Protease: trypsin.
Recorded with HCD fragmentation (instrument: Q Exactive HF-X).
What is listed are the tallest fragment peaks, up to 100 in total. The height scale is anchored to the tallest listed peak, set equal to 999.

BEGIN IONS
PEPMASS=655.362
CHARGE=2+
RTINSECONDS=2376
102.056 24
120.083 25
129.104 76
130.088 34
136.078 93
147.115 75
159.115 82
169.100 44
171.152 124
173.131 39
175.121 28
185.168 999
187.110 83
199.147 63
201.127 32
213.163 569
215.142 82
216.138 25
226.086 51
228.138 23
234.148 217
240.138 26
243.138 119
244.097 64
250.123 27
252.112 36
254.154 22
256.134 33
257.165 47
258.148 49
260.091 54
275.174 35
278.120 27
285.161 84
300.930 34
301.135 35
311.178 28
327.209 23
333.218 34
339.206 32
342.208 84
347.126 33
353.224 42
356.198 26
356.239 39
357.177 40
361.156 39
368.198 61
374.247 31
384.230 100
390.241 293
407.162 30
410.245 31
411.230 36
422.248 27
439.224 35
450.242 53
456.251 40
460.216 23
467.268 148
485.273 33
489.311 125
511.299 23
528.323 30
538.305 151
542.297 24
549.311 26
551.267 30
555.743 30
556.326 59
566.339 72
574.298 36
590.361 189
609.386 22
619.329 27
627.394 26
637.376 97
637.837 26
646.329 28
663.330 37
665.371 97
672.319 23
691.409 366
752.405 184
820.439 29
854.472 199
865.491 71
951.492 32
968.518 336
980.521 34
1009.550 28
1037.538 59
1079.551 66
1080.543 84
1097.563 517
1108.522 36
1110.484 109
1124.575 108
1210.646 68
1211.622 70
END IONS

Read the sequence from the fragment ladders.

The neutral mass of the precursor (m/z 655.362, 2+) is 1308.709 Da.

Starting from water plus a proton (19.018), the y series reads from the C-terminus:
y1 147.115: +128.097 = K
y2 234.148: +87.033 = S
y3 333.218: +99.070 = V
y4 390.241: +57.023 = G
y5 489.311: +99.070 = V
y6 590.361: +101.050 = T
y7 691.409: +101.048 = T
y8 854.472: +163.063 = Y
y9 968.518: +114.046 = N
y10 1097.563: +129.045 = E
y11 1210.646: +113.083 = L/I
From the last y ion to the whole peptide (MH+): 99.07 = V

b-ion series, N-terminus onward, starting at 1.007 (a proton):
b2 213.163: +212.156 = a gap consistent with L/I + V
b3 342.208: +129.045 = E
b4 456.251: +114.043 = N

The matched sequence, VLENYTTVGVSK, has a theoretical mass of 1308.693 Da. The ladders do not distinguish L from I.

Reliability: very high, 99%
Assigned peaks: [(185.168, "a2"), (213.163, "b2"), (1097.563, "y10"), (691.409, "y7"), (968.518, "y9"), (390.241, "y4"), (234.148, "y2"), (854.472, "y8"), (590.361, "y6"), (489.311, "y5"), (243.138, "int LE"), (136.078, "Imm-Y"), (342.208, "b3"), (1080.543, "y10-17"), (215.142, "int LE-28"), (129.104, "y1-18"), (147.115, "y1"), (1210.646, "y11"), (1079.551, "y10-18"), (244.097, "int EN"), (226.086, "int EN-18"), (258.148, "int TVG"), (456.251, "b4"), (173.131, "int TV-28"), (439.224, "b4-17"), (130.088, "y1-17"), (333.218, "y3"), (951.492, "y9-17"), (201.127, "int TV"), (407.162, "int ENY"), (250.123, "int NY-28"), (278.120, "int NY"), (240.138, "int TVG-18"), (216.138, "y2-18"), (102.056, "Imm-E")]
Likely also present: VSSGDLSGSFVQK, charge 2, m/z 655.84; its peaks: b2 187.110, y2 275.174, y3 374.247, y6 665.371, y7 752.405, y8 865.491, y9 980.521, y10 1037.538, y11 1124.575